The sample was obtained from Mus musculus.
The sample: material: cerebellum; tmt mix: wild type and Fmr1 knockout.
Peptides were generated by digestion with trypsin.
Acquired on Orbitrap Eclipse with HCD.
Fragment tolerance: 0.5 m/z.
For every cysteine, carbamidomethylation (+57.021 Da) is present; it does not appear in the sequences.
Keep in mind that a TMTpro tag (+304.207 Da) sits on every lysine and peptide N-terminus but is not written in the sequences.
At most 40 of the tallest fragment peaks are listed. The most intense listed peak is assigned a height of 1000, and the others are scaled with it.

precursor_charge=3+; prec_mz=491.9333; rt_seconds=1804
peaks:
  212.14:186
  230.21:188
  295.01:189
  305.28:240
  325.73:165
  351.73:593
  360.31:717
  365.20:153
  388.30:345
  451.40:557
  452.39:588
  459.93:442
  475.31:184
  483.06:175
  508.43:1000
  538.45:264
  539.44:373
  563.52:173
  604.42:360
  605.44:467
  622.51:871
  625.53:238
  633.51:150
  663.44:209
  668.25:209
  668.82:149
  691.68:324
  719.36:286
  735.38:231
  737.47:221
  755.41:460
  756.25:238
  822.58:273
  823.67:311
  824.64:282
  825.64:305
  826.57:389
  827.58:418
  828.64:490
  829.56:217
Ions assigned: {"y4^2": 360.31, "y1": 451.40, "b1": 452.39, "y2": 508.43, "b2": 539.44, "y3-H2O": 604.42, "y3": 622.51, "b3": 668.25, "y4": 719.36, "b4-H2O": 737.47, "b4": 755.41, "b4 M+1": 756.25}
Leading candidate: M(+15.99)SESPNGK
ID confidence: almost certain
Modified residues: oxidation on M1
Molecular formula: C49[13C]14H106N12[15N]4O21S
Monoisotopic mass: 1472.7790 Da
Precursor mass error: -0.6 ppm
Share of listed intensity explained: 43%
Backbone bonds with an ion: 7 of 7
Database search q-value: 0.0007
Order not shown by the fragments: none